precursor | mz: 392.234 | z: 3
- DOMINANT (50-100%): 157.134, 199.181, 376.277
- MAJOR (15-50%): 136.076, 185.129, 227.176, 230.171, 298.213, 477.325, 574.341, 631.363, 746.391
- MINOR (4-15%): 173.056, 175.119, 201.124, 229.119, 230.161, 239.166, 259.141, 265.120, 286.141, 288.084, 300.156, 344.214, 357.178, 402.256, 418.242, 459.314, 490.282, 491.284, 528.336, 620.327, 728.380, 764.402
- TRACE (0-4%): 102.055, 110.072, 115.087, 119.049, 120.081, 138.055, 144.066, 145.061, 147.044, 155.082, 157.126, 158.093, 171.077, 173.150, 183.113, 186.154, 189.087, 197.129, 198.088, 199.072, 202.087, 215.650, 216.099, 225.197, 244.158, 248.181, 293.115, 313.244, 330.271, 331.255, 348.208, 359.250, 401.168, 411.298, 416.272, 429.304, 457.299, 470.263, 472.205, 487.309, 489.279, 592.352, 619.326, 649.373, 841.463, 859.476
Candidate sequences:
* IIALDGDTK[+229.1629] | 99%
PTMs: a TMT 6/10/11-plex tag on K9
Molecular formula: C49[13C]4H92N11[15N]O17
Bond coverage: 7 of 8
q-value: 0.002
Precursor neutral mass: 1173.680 Da
Order not shown by the fragments: none
What each peak is:
- internal DG-CO, 145.061
- internal IA-CO, 157.134
- internal DG, 173.056
- internal IA, 185.129
- a2, 199.181
- internal LD-CO, 201.124
- b2, 227.176
- internal LD, 229.119
- y2-H2O++, 230.161
- cleaved tag, 230.171
- y2++, 239.166
- internal LDG, 286.141
- internal DGD, 288.084
- b3, 298.213
- internal ALD, 300.156
- internal ALDG, 357.178
- y1-NH3, 359.250
- y1, 376.277
- internal LDGD, 401.168
- b4, 411.298
- y2-H2O, 459.314
- y2, 477.325
- y3-H2O, 574.341
- y3, 592.352
- y4-H2O, 631.363
- y4, 649.373
- y5-H2O, 746.391
- y5, 764.402
- y6-H2O, 859.476

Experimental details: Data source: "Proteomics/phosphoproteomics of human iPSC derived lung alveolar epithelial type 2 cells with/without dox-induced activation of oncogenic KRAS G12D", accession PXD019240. Organism(s): Homo sapiens. Proteolysis: trypsin. Run on Q Exactive HF-X. The peak lists were processed by MaxQuant, which moves fragments of known charge to their 1+ m/z.